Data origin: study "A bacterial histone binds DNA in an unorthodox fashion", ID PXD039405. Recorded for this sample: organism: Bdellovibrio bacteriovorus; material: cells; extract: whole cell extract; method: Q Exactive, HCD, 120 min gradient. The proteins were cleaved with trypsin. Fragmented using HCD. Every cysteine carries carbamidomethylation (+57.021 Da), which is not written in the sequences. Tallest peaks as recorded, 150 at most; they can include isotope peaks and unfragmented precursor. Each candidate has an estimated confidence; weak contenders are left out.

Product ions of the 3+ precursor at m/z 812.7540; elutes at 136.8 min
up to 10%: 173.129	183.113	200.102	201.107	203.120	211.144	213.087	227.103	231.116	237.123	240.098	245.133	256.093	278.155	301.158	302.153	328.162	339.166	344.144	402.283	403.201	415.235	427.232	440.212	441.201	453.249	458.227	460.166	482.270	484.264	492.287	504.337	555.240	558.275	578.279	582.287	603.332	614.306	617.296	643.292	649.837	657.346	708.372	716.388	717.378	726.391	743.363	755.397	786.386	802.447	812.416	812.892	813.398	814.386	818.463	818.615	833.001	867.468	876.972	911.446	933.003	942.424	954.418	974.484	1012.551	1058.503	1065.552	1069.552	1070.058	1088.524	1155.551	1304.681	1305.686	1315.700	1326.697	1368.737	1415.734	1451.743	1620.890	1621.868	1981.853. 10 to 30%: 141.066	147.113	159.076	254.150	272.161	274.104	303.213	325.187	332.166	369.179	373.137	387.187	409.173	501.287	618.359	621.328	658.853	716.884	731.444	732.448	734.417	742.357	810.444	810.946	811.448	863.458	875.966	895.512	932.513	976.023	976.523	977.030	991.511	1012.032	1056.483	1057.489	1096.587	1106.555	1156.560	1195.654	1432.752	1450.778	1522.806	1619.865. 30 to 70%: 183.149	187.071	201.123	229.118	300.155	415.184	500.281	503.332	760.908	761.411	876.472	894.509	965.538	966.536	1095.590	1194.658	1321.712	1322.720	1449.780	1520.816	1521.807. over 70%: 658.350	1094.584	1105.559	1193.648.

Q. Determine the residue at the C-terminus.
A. Lysine, symbol K.

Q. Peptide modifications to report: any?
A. Modifications to report: none.

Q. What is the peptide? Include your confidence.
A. ADLDASLMVAQQVEAYLDTVRK (confidence 99%)

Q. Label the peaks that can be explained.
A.
| m/z | ion |
|---|---|
| 147.113 | y1 |
| 159.076 | a2 |
| 173.129 | SL-CO internal |
| 183.113 | SL-H2O internal |
| 187.071 | b2 |
| 200.102 | AQ internal |
| 201.123 | SL internal |
| 203.120 | MV-CO internal |
| 229.118 | DL internal |
| 231.116 | MV internal |
| 245.133 | LM internal |
| 256.093 | DAS-H2O internal |
| 272.161 | a3 |
| 274.104 | DAS internal |
| 300.155 | b3 |
| 301.158 | b3 13C |
| 302.153 | MVA internal |
| 303.213 | y2 |
| 328.162 | AQQ internal |
| 332.166 | SLM internal |
| 344.144 | DLD internal |
| 387.187 | a4 |
| 402.283 | y3 |
| 403.201 | ASLM internal |
| 415.184 | b4 |
| 415.235 | LMVA internal |
| 427.232 | VAQQ internal |
| 503.332 | y4 |
| 504.337 | y4 13C |
| 555.240 | b6-H2O |
| 618.359 | y5 |
| 716.388 | y12-H2O++ |
| 716.884 | y12-NH3++ |
| 731.444 | y6 |
| 732.448 | y6 13C |
| 760.908 | y13++ |
| 761.411 | y13++ 13C |
| 810.444 | y14++ |
| 810.946 | y14++ 13C |
| 811.448 | y14++ 13C2 |
| 875.966 | y15++ |
| 876.472 | y15++ 13C |
| 876.972 | y15++ 13C2 |
| 894.509 | y7 |
| 895.512 | y7 13C |
| 932.513 | y16++ |
| 965.538 | y8 |
| 966.536 | y8 13C |
| 976.023 | y17++ |
| 976.523 | y17++ 13C |
| 977.030 | y17++ 13C2 |
| 1094.584 | y9 |
| 1095.590 | y9 13C |
| 1096.587 | y9 13C2 |
| 1193.648 | y10 |
| 1194.658 | y10 13C |
| 1195.654 | y10 13C2 |
| 1304.681 | y11-NH3 |
| 1305.686 | y11-NH3 13C |
| 1321.712 | y11 |
| 1322.720 | y11 13C |
| 1432.752 | y12-NH3 |
| 1449.780 | y12 |
| 1450.778 | y12 13C |
| 1520.816 | y13 |
| 1521.807 | y13 13C |
| 1522.806 | y13 13C2 |
| 1619.865 | y14 |